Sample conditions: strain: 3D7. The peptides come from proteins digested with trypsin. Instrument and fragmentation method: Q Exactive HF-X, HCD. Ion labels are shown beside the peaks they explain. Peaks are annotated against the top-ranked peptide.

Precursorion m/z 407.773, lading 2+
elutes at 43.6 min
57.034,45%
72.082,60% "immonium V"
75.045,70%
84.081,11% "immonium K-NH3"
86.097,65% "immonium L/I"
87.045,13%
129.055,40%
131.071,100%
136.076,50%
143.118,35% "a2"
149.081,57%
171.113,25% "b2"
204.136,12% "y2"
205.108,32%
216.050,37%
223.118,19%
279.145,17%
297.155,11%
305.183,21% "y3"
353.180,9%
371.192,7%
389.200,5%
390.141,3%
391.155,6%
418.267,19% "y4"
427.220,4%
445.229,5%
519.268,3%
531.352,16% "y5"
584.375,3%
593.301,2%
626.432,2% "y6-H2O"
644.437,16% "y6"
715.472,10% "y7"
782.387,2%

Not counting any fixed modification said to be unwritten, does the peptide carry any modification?
Modifications to report: none.

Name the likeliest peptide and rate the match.
  VAIILTGK (confidence 0.99)